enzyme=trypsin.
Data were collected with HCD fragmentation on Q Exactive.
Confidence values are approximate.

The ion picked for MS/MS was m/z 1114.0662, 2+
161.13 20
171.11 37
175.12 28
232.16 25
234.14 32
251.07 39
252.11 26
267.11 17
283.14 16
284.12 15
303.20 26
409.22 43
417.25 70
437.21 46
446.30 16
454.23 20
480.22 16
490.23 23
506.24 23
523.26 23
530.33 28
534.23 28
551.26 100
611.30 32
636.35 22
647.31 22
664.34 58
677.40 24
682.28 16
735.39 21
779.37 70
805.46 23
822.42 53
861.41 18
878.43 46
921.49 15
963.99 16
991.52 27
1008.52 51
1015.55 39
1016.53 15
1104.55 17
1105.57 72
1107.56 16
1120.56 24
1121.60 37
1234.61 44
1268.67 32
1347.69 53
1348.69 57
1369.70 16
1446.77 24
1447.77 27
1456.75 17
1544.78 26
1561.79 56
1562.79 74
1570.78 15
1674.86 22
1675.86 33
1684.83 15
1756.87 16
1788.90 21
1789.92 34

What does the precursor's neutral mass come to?
2226.118 Da, obtained as 2 × (m/z − 1.00728).

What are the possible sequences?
{"AVATEANNSTFISVSSSDLVSK": "90%"}

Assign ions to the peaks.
{"234.14": "y2", "446.30": "y4", "735.39": "y7", "822.42": "y8", "921.49": "y9", "1008.52": "y10", "1121.60": "y11", "1268.67": "y12", "1456.75": "y14", "1570.78": "y15", "1684.83": "y16", "171.11": "b2", "454.23": "b5-H2O"}

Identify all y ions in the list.
y2, y4, y7, y8, y9, y10, y11, y12, y14, y15 and y16.

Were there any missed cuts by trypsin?
The peptide contains none.

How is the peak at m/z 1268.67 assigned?
The ion at m/z 1268.67 is y12, corresponding to the last 12 residues (FISVSSSDLVSK), charge 1+.